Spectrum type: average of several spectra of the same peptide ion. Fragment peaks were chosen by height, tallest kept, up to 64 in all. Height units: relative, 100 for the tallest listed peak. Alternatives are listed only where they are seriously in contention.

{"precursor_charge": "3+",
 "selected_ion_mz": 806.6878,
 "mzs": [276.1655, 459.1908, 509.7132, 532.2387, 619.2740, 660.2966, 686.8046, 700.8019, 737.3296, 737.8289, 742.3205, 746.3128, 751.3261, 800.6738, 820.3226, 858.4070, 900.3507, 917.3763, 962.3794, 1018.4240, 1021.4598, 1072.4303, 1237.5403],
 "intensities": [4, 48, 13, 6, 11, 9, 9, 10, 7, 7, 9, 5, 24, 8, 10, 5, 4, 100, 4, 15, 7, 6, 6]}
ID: FKPC[Carbamidomethyl]PDLYTDYTPC[Carbamidomethyl]QDQNR
Confidence: almost certain
PTMs: carbamidomethylation on C4 and carbamidomethylation on C14; Formula: C104H152N28O35S2; Backbone bonds with an ion: 9 of 18; Residues the ladder does not order: F1-K2, P3-L7, T9-D10, D16-R19
Assignments:
y4 532.2387
y5 660.2966
y6 820.3226
y7 917.3763
y7 2+ 459.1908
y8 1018.4240
y8 2+ 509.7132
b2 276.1655
b7 858.4070
b8 1021.4598
b10 1237.5403
b10 2+ 619.2740
b11 2+ 700.8019
b12 2+ 751.3261
y7-NH3 900.3507
b12-H2O 2+ 742.3205
precursor-H2O 3+ 800.6738
internal-PC[Carbamidomethyl]PDLY 746.3128

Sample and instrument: Sampled organism(s): Zea mays. Tandem mass spectra were obtained by CID.